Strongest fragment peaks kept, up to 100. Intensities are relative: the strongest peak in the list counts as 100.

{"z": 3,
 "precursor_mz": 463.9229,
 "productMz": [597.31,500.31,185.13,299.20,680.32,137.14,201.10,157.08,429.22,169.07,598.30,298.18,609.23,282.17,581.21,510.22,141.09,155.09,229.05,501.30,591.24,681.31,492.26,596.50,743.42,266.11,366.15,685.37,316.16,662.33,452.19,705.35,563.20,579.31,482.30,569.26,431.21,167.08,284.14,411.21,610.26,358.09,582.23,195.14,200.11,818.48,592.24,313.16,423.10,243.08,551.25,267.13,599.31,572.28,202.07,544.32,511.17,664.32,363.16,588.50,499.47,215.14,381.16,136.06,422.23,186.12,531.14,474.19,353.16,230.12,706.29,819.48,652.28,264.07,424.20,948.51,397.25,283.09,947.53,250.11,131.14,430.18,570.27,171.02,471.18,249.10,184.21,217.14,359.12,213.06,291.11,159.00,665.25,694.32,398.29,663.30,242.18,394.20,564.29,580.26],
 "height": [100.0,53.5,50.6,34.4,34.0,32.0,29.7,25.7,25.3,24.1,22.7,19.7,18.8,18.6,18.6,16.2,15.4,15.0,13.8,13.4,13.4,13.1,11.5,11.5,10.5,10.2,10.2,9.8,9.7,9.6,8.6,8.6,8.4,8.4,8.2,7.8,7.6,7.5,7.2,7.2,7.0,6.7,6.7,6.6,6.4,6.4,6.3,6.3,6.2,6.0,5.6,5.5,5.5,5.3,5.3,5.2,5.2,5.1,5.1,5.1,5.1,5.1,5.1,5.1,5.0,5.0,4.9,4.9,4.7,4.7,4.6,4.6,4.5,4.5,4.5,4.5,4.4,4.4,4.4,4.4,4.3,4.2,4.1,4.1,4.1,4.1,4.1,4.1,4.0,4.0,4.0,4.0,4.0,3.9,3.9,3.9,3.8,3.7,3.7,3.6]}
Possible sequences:
1) VEHGSVALPAIMR[Label:13C(6)15N(4)] | secure
Modified residues: a heavy SILAC label on R13
Formula: C54[13C]6H102N14[15N]4O17S
Error: -0.4 ppm
Intensity explained: 55%
Cleavages seen: 11 of 12
Neutral mass: 1388.747 Da
Residues whose order the peaks leave open: V1-E2
Assignments:
* 185.13 = y1+
* 316.16 = y2+
* 429.22 = y3+
* 500.31 = y4+
* 597.31 = y5+
* 299.20 = y5++
* 581.21 = y11++
* 229.05 = b2+
* 366.15 = b3+
* 423.10 = b4+
* 510.22 = b5+
* 609.23 = b6+
* 680.32 = b7+
* 167.08 = y1-H2O+
* 298.18 = y2-H2O+
* 411.21 = y3-H2O+
* 482.30 = y4-H2O+
* 579.31 = y5-H2O+
* 492.26 = b5-H2O+
* 591.24 = b6-H2O+
* 662.33 = b7-H2O+
* 201.10 = a2+
* 430.18 = y3+ iso1
* 501.30 = y4+ iso1
* 511.17 = b5+ iso1
* 592.24 = b6-H2O+ iso1
* 598.30 = y5+ iso1
* 610.26 = b6+ iso1
* 663.30 = b7-H2O+ iso1
* 681.31 = b7+ iso1

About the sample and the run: Sample from Homo sapiens. The experiment used Orbitrap Fusion as its mass spectrometer. Fragment m/z values are accurate only to about 0.5.